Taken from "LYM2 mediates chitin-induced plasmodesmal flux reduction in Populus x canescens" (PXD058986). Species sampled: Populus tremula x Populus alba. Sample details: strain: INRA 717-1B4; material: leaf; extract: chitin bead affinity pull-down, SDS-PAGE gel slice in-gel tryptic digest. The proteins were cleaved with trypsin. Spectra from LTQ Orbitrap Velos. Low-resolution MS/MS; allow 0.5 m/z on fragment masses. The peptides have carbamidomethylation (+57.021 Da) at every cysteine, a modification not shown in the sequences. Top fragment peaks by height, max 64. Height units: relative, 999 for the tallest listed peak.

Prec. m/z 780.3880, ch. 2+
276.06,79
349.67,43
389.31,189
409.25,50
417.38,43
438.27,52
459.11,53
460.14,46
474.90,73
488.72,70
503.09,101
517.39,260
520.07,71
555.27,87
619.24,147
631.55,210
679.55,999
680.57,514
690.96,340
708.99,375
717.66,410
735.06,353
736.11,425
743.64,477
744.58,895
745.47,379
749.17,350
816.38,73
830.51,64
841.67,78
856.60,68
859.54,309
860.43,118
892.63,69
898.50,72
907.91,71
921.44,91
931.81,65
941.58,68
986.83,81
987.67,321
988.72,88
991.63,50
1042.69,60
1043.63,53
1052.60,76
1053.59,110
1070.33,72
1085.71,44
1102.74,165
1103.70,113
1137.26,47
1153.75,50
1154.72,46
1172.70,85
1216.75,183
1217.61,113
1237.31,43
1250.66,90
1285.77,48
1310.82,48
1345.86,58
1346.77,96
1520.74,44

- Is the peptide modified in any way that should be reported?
  No modifications to list.

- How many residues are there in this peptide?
  Its length is 14 residues.

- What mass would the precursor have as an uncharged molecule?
  1558.761 Da, calculated as (m/z − 1.00728) × 2.

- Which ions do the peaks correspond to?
  389.31 [y3 +LTR] | 517.39 [y4 +Q] | 744.58 [y7 +GGL] | 859.54 [y8 +D] | 987.67 [y9 +Q] | 1102.74 [y10 +D] | 1216.75 [y11 +N] | 1345.86 [y12 +E] | 816.38 [b7] | 1043.63 [b10 +GGL] | 841.67 [y8-H2O] | 1085.71 [y10-NH3] | 555.27 [b5-H2O] | 856.60 [b8-NH3] | 1153.75 [b11-H2O] | 745.47 [y7 M+1] | 860.43 [y8 M+1] | 988.72 [y9 M+1] | 1103.70 [y10 M+1] | 1217.61 [y11 M+1]

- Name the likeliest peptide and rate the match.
  TLENDQDGGLQLTR (near certain)

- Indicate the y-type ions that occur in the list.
  y3, y4, y7, y8, y9, y10, y11 and y12.

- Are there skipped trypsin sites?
  None were missed.

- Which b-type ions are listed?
  b7 and b10.